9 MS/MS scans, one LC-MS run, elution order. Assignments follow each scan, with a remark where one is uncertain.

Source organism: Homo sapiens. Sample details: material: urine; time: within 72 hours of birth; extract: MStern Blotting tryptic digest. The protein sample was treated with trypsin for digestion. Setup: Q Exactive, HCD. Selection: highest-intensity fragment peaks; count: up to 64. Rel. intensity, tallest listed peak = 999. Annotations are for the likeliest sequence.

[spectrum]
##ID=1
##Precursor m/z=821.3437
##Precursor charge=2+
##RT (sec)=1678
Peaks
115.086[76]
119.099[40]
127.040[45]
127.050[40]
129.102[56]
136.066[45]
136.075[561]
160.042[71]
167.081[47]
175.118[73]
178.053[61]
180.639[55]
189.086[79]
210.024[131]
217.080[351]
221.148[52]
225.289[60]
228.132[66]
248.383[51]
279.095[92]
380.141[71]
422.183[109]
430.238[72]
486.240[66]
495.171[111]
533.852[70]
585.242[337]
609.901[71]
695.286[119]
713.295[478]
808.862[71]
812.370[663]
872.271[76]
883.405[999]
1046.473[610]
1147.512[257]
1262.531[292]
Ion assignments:
ion	m/z
y7	883.41
y6	812.37
y8	1046.47
imm Y	136.08
y5	713.30
b2	217.08
y4	585.24
y10	1262.53
y9	1147.51
y5-18	695.29
b4	495.17
y3	422.18
internal-DY	279.10
a2	189.09
y1	175.12
b3	380.14
internal-VQ	228.13
Potential peptides:
1. TDYDTYAVQYSC[+57.0215]R [99%]

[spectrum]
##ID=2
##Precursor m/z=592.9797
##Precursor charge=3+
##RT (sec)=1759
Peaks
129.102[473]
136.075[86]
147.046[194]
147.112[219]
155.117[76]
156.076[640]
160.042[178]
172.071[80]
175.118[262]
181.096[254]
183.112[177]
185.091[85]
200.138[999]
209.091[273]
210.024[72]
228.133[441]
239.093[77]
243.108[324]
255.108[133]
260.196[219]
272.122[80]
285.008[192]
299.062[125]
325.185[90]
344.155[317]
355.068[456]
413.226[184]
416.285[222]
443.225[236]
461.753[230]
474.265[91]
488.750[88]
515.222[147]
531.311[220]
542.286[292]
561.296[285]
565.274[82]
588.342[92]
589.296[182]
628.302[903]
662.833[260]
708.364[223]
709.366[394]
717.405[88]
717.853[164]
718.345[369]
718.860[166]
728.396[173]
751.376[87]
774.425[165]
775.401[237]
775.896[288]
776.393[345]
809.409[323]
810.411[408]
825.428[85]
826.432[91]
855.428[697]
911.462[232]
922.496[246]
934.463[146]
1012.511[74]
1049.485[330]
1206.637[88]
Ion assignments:
ion	m/z
a2	200.14
b7	855.43
y1	156.08
b2	228.13
y2	243.11
y3	344.16
y5	542.29
y9	922.50
y14^2	775.40
y4	443.23
y9^2	461.75
y8^2	413.23
y7	728.40
y13^2	718.86
internal-DRQD	515.22
b8-18	934.46
Potential peptides:
1. NILDRQDPPSVVVTSH [99%]

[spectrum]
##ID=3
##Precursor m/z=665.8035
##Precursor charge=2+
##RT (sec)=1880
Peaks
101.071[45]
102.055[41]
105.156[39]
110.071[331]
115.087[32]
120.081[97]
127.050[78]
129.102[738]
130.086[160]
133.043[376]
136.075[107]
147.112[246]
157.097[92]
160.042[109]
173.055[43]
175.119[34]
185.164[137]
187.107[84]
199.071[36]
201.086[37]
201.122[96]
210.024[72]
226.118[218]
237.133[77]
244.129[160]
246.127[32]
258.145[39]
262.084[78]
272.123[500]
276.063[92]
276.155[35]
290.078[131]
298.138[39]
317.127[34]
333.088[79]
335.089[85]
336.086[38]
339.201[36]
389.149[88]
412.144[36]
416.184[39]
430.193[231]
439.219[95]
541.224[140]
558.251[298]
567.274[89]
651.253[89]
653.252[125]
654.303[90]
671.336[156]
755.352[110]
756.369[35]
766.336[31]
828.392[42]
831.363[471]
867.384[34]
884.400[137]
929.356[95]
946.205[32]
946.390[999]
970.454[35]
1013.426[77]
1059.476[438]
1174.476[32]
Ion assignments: no ion series assigned
Potential peptides: not identified

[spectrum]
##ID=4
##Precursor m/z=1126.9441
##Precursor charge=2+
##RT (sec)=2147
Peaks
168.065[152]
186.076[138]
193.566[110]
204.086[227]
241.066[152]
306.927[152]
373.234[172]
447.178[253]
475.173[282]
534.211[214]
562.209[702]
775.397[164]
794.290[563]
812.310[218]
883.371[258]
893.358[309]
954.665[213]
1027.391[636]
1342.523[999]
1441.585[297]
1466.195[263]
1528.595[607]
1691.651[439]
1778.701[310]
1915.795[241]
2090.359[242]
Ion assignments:
ion	m/z
y11	1342.52
b5	562.21
y9	1027.39
y13	1528.60
b7-18	794.29
y14	1691.65
y15	1778.70
b8-18	893.36
y12	1441.59
b4	475.17
a4	447.18
y16	1915.80
b7	812.31
a5	534.21
b2	241.07
Potential peptides:
1. C[+39.9949]PPHSYSVWEGATSC[+57.0215]TC[+57.0215]DR [40%]

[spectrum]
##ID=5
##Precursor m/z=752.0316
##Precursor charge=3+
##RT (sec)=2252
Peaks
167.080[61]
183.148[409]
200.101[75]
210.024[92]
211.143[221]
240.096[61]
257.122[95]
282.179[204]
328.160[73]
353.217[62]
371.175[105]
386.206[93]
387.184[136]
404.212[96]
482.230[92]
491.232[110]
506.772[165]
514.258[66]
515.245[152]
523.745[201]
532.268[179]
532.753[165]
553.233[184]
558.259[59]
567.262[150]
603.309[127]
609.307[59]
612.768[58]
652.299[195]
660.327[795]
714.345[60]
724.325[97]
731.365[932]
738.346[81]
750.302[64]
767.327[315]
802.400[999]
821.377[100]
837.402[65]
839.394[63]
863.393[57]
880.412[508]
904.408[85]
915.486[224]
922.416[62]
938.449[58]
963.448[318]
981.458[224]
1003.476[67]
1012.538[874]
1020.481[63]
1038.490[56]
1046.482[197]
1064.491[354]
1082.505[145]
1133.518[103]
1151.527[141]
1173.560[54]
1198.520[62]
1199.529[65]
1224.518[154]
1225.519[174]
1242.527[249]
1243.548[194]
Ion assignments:
ion	m/z
y8	802.40
y7	731.37
y10	1012.54
y6	660.33
b8	880.41
internal-PL-28	183.15
b10-18	1064.49
b9-18	963.45
b7	767.33
b11	1242.53
b9	981.46
y9	915.49
internal-PL	211.14
internal-PLA	282.18
b6	652.30
b5	553.23
y4	532.27
b11-18 13C	1225.52
y10^2	506.77
b10-18^2	532.75
b11-18	1224.52
y4-17	515.25
b10	1082.51
y3-17	387.18
y5	603.31
b9^2	491.23
internal-C[+57.0215]PL	371.18
y3	404.21
internal-QQ	257.12
b9-18^2	482.23
internal-AQ	200.10
internal-AQQ	328.16
y4-18	514.26
internal-PLAA	353.22
y7-17	714.35
b11-18^2	612.77
Potential peptides:
1. [+43.0058]-VTGDHVDLTTC[+57.0215]PLAAGAQQEK [75%]

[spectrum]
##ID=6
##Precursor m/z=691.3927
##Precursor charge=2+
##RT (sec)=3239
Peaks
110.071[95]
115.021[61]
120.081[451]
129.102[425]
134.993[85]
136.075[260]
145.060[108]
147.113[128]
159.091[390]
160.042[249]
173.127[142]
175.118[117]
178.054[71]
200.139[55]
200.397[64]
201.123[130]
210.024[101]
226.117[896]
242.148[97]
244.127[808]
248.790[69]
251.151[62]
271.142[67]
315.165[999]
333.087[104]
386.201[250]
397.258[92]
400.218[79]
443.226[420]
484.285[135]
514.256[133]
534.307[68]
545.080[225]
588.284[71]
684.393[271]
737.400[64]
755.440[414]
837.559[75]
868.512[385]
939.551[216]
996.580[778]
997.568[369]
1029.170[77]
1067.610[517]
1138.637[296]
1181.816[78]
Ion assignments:
ion	m/z
b3	315.17
b2-18	226.12
b2	244.13
y10	996.58
y11	1067.61
y1-18	129.10
b5	443.23
y7	755.44
y8	868.51
y12	1138.64
y6	684.39
b4	386.20
y9	939.55
internal-SL-28	173.13
y4	484.29
b6	514.26
internal-SL	201.12
y1	147.11
b1	145.06
internal-VAA	242.15
imm H	110.07
y3	397.26
y11^2	534.31
internal-HL	251.15
Potential peptides:
1. [+43.0058]-TVAAGALASLSHLK [90%]

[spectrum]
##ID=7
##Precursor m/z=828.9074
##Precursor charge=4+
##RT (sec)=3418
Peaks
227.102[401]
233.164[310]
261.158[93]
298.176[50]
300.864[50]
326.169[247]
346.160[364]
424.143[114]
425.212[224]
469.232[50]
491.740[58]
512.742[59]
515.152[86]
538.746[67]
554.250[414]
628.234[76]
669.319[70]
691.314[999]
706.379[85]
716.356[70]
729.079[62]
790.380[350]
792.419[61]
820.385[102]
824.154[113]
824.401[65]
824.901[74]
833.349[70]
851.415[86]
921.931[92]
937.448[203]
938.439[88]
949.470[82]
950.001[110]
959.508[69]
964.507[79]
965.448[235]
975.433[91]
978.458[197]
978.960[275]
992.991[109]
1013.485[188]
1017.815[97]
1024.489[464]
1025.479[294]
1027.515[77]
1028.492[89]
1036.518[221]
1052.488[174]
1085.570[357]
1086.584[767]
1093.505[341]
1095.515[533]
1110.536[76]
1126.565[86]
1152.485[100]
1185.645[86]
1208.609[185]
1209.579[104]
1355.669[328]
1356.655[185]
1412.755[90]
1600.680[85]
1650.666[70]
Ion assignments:
ion	m/z
y5	691.31
y9	1095.52
y8	1024.49
y4	554.25
y5^2	346.16
y6	790.38
b9	1093.51
y11	1355.67
a2	233.16
b17^2	978.96
b8	965.45
y3	425.21
y18^2	1036.52
y7	937.45
y10	1208.61
b18^2	1052.49
parent-18^4	824.15
y17^2	992.99
y26^3	1017.82
b2	261.16
b7	851.42
b14	1600.68
y16^2	949.47
y18-18^2	1027.52
b9-17^2	538.75
parent-17^4	824.40
y8^2	512.74
y7^2	469.23
Potential peptides:
1. FLGDRDFNQFSSGEKN[+0.9840]IFLASFVHEYSR with an M+1 precursor [85%]
2. FLGDRDFNQFSSGEKNIFLASFVHEYSR with an M+2 precursor [5%]
The extra dalton could be deamidation or an isotope peak.

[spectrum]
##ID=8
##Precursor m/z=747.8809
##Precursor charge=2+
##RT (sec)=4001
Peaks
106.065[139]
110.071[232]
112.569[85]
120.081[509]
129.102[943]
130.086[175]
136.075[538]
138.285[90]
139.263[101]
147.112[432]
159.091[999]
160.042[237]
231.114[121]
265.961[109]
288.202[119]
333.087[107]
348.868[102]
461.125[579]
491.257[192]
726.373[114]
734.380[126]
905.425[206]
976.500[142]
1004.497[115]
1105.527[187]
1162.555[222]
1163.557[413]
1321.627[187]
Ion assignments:
ion	m/z
imm W	159.09
a1	129.10
imm F	120.08
y1	147.11
b10	1162.56
b7	905.43
y4	491.26
y11-17	1321.63
b9	1105.53
y1-17	130.09
a8	976.50
b8	1004.50
Potential peptides:
1. [+43.0058]-IDRFMQAVTGWK [25%]

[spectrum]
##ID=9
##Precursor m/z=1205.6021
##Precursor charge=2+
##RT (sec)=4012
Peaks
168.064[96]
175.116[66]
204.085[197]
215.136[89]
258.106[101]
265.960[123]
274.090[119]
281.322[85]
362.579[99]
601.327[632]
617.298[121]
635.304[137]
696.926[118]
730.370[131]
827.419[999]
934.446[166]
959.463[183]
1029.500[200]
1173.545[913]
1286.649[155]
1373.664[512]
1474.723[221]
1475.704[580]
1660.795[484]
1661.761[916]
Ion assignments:
ion	m/z
y7	827.42
b15-17	1661.76
y11	1173.55
y5	601.33
y13	1373.66
y15	1660.80
y14	1474.72
y9	1029.50
y12	1286.65
b5	635.30
y6	730.37
b5-18	617.30
internal-QE	258.11
b2	215.14
y1	175.12
Potential peptides:
1. LTYQEIWTSLGSAMPEPESLR with an M+2 precursor [99%]